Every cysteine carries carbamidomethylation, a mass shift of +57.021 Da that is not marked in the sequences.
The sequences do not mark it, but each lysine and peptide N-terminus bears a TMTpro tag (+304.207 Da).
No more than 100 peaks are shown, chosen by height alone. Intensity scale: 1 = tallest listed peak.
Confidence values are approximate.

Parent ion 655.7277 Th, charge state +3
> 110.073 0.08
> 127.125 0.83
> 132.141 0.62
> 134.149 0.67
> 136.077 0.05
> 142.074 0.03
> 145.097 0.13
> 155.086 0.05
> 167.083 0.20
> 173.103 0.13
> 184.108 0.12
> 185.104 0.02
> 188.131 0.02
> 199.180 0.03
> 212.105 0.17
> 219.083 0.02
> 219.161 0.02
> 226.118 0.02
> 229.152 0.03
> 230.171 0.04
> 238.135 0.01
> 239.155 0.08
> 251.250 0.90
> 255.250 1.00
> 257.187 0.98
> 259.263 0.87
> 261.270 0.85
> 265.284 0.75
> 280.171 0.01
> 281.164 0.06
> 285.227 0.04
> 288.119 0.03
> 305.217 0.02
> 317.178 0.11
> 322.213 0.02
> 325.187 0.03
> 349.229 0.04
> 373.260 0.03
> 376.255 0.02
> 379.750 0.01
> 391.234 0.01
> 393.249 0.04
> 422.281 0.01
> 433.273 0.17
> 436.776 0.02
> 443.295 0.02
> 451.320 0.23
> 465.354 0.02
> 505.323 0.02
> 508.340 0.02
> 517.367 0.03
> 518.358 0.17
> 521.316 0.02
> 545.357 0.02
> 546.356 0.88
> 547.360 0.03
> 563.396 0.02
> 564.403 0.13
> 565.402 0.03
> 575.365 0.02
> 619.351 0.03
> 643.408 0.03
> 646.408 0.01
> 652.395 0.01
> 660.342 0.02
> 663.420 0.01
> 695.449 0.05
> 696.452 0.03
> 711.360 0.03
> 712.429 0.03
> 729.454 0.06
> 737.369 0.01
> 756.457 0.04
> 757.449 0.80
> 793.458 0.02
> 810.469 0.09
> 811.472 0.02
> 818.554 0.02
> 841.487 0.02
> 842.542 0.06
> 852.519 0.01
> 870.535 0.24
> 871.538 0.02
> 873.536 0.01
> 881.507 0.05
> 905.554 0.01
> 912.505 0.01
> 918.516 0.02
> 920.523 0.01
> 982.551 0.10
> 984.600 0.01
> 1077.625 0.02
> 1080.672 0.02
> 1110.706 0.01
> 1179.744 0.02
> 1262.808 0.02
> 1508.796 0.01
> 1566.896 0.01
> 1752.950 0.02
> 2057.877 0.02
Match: AGIPNLITADMIK [0.99]
PTMs: only the fixed ones
Elemental formula: C76[13C]14H155N17[15N]4O24S
Error: -0.7 ppm
Share of listed intensity explained: 41%
Backbone bonds with an ion: 12 of 12
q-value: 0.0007
Precursor neutral mass: 1964.161 Da
Assignments: b3 (546.36), reporter (127.13), b5 (757.45), reporter (134.15), reporter (132.14), b6 (870.54), y1 (451.32), b2 (433.27), a3 (518.36), y2 (564.40), y6 (982.55), y4 (810.47), a6 (842.54), a5 (729.45), y5 (881.51), y3 (695.45), y2 iso1 (565.40), b3 iso1 (547.36), y3 iso1 (696.45), IPN internal (325.19), TAD internal (288.12), b4 (643.41), b6 iso1 (871.54), b1 (376.26), y7-H2O (1077.63), y4 iso1 (811.47), b6-H2O (852.52)

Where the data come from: The sample was sourced from Cricetulus griseus. Enzyme: trypsin. The instrument was timsTOF Pro.